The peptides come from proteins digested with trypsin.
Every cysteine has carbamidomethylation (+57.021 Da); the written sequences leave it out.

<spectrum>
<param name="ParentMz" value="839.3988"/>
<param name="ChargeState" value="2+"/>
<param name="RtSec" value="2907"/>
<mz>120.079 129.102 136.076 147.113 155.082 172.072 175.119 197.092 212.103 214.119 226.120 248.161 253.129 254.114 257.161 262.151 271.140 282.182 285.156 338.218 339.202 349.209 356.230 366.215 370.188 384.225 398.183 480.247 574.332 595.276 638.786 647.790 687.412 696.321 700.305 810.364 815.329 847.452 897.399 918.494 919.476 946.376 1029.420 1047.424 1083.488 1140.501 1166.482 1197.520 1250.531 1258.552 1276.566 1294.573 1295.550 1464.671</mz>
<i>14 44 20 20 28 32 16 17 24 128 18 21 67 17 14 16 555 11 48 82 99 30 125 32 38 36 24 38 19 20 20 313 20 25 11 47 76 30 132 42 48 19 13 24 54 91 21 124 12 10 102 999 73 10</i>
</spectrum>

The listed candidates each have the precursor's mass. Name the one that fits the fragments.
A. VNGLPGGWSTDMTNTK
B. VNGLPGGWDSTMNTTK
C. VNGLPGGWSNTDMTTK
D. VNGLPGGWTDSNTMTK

Answer C: VNGLPGGWSNTDMTTK. The b and y ion matches total 13 for A, 13 for B, 17 for C and 13 for D.

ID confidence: 99%
Assignments:
  147.113 y1
  248.161 y2
  349.209 y3
  480.247 y4
  595.276 y5
  696.321 y6
  810.364 y7
  897.399 y8
  1083.488 y9
  1140.501 y10
  1197.520 y11
  1294.573 y12
  647.790 y12(2+)
  1464.671 y14
  214.119 b2
  271.140 b3
  384.225 b4
  129.102 y1-18
  1276.566 y12-18
  638.786 y12-18(2+)
  197.092 b2-17
  253.129 b3-18
  254.114 b3-17
  366.215 b4-18
  356.230 a4
  155.082 internal-PG
  172.072 internal-NG
  212.103 internal-PGG
  285.156 internal-NGL
  398.183 internal-PGGW